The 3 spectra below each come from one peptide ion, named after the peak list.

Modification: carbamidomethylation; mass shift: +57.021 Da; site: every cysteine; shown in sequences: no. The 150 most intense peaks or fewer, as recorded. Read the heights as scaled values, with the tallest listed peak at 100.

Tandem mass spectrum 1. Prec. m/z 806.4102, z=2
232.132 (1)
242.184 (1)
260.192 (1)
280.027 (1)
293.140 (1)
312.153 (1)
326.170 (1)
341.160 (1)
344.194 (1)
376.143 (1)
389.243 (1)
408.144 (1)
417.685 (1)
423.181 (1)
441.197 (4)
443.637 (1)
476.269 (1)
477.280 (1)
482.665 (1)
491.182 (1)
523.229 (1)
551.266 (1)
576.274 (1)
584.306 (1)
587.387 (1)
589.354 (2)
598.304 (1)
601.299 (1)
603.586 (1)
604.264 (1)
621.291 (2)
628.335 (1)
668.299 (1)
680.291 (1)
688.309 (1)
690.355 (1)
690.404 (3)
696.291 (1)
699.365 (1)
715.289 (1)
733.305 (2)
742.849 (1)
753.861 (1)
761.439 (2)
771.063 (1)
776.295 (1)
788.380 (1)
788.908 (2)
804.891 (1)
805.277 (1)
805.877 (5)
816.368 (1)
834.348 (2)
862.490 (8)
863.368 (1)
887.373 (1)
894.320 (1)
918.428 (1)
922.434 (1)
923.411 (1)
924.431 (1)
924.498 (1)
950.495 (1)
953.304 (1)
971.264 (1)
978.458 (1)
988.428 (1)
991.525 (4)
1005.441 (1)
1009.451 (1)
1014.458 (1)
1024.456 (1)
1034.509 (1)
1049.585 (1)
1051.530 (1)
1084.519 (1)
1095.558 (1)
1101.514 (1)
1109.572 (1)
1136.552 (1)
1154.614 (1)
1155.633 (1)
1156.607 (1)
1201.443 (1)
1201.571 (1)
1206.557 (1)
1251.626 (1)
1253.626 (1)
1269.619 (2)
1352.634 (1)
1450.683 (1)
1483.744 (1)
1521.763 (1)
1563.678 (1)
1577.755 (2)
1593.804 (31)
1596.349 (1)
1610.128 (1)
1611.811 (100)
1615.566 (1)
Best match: QK(+86.04)DYETATLSEIK - fairly high
Intensity explained: 66%
Bond coverage: 11 of 12
Taxon: Mus musculus
Annotation:
242.184	y(2)-H2O+
260.192	y(2)+
326.170	b(2)-NH3+
389.243	y(3)+
417.685	b(6)-NH3++
441.197	b(3)-NH3+
476.269	y(4)+
589.354	y(5)+
604.264	b(4)-NH3+
621.291	b(4)+
668.299	b(11)-NH3++
690.404	y(6)+
733.305	b(5)-NH3+
761.439	y(7)+
834.348	b(6)-NH3+
862.490	y(8)+
991.525	y(9)+
1005.441	b(8)-H2O+
1136.552	b(9)+
1154.614	y(10)+
1206.557	b(10)-NH3+
1251.626	y(11)-H2O+
1269.619	y(11)+
1352.634	b(11)+
1483.744	y(12)+
1611.811	prec+

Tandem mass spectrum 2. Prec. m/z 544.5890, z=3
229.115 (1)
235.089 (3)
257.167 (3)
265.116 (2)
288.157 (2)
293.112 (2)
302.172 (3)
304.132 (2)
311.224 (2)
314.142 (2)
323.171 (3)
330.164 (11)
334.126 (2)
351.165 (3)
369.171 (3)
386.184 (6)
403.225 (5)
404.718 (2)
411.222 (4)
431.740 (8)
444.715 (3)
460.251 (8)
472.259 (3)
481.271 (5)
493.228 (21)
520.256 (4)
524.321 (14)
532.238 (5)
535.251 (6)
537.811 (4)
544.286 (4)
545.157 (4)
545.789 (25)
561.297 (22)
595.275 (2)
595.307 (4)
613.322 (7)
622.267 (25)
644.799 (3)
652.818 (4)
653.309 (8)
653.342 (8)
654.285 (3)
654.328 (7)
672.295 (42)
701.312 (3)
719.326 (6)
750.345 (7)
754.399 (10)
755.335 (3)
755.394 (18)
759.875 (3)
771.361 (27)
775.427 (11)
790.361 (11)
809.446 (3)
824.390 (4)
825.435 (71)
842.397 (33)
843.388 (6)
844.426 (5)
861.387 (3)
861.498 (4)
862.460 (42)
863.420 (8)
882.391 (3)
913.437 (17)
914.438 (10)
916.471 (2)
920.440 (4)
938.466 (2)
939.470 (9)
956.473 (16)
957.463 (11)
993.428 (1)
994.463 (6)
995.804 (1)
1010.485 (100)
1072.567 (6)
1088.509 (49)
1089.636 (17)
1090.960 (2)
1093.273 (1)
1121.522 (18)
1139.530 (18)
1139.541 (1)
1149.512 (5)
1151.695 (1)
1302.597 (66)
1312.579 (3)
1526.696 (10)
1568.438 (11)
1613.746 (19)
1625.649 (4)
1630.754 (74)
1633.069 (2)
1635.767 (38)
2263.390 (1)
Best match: DK(+86.04)YEPAAVSEHGDK - fairly high
Intensity explained: 40%
Bond coverage: 7 of 13
Taxon: Mus musculus
Annotation:
265.116	internal YE-CO
293.112	internal YE
302.172	a(2)+
330.164	b(2)+
351.165	b(5)-H2O++
386.184	y(7)++
493.228	b(3)+
622.267	b(4)+
654.285	y(6)-H2O+
672.295	y(6)+
701.312	b(5)-H2O+
719.326	b(5)+
750.345	y(13)-NH3++
771.361	y(7)+
790.361	b(6)+
824.390	y(8)-H2O+
842.397	y(8)+
843.388	b(7)-H2O+
861.387	b(7)+
913.437	y(9)+
914.438	y(9)+ 13C
1010.485	y(10)+
1121.522	y(11)-H2O+
1139.530	y(11)+
1302.597	y(12)+

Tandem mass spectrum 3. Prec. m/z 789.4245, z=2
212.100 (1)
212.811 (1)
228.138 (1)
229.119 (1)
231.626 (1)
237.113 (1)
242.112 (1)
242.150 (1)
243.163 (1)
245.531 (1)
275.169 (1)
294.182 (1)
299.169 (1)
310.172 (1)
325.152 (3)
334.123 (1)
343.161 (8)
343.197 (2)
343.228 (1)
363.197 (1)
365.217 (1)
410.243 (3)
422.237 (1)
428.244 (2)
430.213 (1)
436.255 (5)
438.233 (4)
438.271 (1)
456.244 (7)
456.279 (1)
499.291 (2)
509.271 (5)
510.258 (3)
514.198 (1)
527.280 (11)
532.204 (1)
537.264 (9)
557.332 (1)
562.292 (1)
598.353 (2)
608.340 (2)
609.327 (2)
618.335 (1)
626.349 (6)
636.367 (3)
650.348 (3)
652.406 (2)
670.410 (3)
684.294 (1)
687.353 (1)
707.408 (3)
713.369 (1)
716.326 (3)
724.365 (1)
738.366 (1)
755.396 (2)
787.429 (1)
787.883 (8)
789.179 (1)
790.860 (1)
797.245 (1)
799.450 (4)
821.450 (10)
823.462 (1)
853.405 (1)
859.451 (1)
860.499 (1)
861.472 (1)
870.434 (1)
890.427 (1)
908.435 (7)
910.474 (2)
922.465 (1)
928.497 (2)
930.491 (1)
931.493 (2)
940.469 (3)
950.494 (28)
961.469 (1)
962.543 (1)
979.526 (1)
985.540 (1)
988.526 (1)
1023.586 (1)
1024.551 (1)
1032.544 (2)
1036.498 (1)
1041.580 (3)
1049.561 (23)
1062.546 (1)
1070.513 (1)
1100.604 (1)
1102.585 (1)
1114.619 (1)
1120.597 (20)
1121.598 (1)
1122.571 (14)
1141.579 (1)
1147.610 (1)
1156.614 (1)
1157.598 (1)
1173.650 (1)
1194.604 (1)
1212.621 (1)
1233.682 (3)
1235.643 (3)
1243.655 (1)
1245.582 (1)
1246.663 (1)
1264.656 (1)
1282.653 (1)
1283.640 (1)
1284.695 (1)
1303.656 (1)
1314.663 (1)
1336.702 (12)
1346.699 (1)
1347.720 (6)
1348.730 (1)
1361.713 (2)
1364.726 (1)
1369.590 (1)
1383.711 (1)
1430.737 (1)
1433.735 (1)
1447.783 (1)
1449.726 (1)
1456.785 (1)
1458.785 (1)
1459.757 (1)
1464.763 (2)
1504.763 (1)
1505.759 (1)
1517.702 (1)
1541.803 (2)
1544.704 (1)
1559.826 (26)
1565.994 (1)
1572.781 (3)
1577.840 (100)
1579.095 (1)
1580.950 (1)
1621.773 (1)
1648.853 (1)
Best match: EVNLAVENAK(+72.02)AAFK selected as M+2 - fairly high
Intensity explained: 42%
Bond coverage: 11 of 13
Taxon: Mus musculus
Annotation:
229.119	b(2)+
294.182	y(2)+
299.169	internal NLA
325.152	b(3)-H2O+
343.161	b(3)+
343.197	internal AK(+72.02)A
365.217	y(3)+
436.255	y(4)+
438.233	b(4)-H2O+
456.244	b(4)+
509.271	b(5)-H2O+
510.258	b(5)-NH3+
527.280	b(5)+
562.292	b(10)-NH3++
598.353	a(6)+
608.340	b(6)-H2O+
609.327	b(6)-NH3+
626.349	b(6)+
636.367	y(5)+
707.408	y(6)+
738.366	b(7)-NH3+
755.396	b(7)+
821.450	y(7)+
922.465	b(9)-H2O+
940.469	b(9)+
950.494	y(8)+
1032.544	y(9)-NH3+
1049.561	y(9)+
1102.585	y(10)-H2O+
1120.597	y(10)+
1121.598	y(10)+ 13C
1122.571	b(10)-H2O+
1194.604	b(11)-NH3+
1233.682	y(11)+
1264.656	b(12)-H2O+
1282.653	b(12)+
1347.720	y(12)+
1348.730	y(12)+ 13C

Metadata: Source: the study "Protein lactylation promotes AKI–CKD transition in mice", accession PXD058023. The sample originates from Mus musculus. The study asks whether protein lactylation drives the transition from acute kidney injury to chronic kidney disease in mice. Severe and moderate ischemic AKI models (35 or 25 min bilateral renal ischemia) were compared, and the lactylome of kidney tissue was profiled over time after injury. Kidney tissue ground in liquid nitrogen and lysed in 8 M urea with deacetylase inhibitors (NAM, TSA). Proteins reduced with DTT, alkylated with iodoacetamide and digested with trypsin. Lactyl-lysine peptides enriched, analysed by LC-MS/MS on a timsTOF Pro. Cleaved with trypsin. MS instrument: timsTOF Pro. Note that fragments of known charge are reported as if singly charged.